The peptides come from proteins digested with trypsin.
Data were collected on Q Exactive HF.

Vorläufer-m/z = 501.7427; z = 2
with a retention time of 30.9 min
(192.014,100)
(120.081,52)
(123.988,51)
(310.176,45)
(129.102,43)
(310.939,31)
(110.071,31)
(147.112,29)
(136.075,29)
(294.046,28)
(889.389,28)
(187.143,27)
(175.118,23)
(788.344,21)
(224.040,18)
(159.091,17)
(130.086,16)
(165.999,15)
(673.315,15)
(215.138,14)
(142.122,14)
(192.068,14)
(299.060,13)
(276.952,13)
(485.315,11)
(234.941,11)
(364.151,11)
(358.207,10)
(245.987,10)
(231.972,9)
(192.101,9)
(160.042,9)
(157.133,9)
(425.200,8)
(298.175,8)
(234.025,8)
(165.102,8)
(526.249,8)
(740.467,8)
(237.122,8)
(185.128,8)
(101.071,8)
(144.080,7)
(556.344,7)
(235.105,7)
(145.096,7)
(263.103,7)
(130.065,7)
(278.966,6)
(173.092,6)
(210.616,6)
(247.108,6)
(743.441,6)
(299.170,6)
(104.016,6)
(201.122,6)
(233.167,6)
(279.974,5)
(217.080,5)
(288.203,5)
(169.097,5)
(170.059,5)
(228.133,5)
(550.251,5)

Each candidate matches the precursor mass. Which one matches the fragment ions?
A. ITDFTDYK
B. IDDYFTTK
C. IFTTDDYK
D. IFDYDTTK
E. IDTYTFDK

Best fit: A
Ion matches (b and y): 8 for A, 2 for B, 4 for C, 2 for D and 3 for E.

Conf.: high, 99%
Assignments: {"y1": 147.112, "y2": 310.176, "y3": 425.200, "y4": 526.249, "y5": 673.315, "y6": 788.344, "y7": 889.389, "b2": 215.138, "y1-H2O": 129.102, "y1-NH3": 130.086, "a2": 187.143, "int(TDF)": 364.151, "imm F": 120.081, "imm Y": 136.075}